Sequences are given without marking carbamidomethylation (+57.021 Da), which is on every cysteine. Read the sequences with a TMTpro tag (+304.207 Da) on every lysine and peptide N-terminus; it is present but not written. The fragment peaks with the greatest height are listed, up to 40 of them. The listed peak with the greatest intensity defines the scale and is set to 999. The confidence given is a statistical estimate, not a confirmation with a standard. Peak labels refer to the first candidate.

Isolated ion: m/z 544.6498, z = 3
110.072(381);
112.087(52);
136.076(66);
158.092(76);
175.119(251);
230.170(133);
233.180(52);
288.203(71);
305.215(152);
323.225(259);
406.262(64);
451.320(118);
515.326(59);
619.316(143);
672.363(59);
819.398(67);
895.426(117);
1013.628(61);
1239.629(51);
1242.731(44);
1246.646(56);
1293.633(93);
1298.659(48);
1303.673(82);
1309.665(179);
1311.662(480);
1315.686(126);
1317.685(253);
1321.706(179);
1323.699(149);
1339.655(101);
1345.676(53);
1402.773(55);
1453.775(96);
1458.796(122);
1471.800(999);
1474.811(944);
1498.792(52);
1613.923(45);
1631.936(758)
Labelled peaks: y1+ 175.119, y6+ 619.316, y8+ 895.426, b3+ 1013.628, b6+ 1242.731, y1-NH3+ 158.092, precursor+ 1631.936, R-NH3 immonium 112.087, tag ion 305.215
First choice: KFEATGTNR
How sure: 0.90
Modifications: only the fixed ones
Chemical formula: C59[13C]14H120N16[15N]4O21
Share of listed intensity explained: 23%
Backbone bonds with an ion: 4 of 8
Protein: 5-taurinomethyluridine-[tRNA] synthase subunit MTO1, mitochondrial (MTO1, A0A9F2QZ46)
Taxon: Python bivittatus
Residues the ladder does not order: F2-E3, A4-G6, T7-N8

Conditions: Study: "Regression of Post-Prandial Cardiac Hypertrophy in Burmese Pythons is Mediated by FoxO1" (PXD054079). The biological source of the sample is Python bivittatus. Conditions of this sample: material: heart ventricle tissue; mixed: pooled feeding timepoints (TMT multiplex). The peptides come from proteins digested with trypsin. Acquisition was done on Q Exactive HF-X. Fragments with a clear isotope pattern were recalculated as singly charged ions.